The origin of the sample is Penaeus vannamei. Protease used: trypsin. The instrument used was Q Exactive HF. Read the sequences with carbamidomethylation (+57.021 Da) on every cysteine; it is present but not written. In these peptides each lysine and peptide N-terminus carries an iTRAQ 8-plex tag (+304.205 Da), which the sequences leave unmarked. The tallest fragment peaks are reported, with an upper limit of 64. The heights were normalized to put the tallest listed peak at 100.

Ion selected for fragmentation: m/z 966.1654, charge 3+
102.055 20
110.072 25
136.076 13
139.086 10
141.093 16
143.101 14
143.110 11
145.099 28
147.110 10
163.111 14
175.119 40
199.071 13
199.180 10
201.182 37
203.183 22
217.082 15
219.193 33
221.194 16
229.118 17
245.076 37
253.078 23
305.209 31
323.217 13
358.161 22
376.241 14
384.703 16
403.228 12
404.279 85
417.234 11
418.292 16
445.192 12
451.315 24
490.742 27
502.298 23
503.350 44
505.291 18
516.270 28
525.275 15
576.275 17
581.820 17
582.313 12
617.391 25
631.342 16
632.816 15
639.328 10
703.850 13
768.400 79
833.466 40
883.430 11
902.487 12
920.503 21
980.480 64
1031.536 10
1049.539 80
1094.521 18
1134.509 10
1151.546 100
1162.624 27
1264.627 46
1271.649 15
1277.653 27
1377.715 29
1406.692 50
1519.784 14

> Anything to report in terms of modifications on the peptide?
None to report.

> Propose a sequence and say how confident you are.
* VVNSESEIDEILIGNPDHEVVER [almost certain, 99%]

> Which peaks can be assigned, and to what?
{"imm. E": 102.055, "imm. H": 110.072, "y(1)": 175.119, "int SE-H2O": 199.071, "int SE": 217.082, "int ID": 229.118, "int DE": 245.076, "int EID": 358.161, "y(6)^2": 384.703, "y(3)": 403.228, "b(1)": 404.279, "int SEID": 445.192, "y(8)^2": 490.742, "y(4)": 502.298, "b(2)": 503.350, "y(10)^2": 576.275, "b(3)": 617.391, "y(5)": 631.342, "y(11)^2": 632.816, "y(6)": 768.400, "b(5)": 833.466, "y(7)": 883.430, "b(6)-H2O": 902.487, "b(6)": 920.503, "y(8)": 980.480, "b(7)-H2O": 1031.536, "b(7)": 1049.539, "y(9)": 1094.521, "y(10)-NH3": 1134.509, "y(10)": 1151.546, "b(8)": 1162.624, "y(11)": 1264.627, "b(9)": 1277.653, "y(12)": 1377.715, "b(10)": 1406.692, "b(11)": 1519.784}

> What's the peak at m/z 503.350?
You are looking at b(2) at m/z 503.350, which corresponds to the first 2 residues (VV), charge 1+.

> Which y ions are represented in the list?
y1, y3, y4, y5, y6, y7, y8, y9, y10, y11 and y12.

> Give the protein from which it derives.
Smoothelin domain-containing protein (C7M84_000069, A0A3R7PSG3), residues 436 to 458.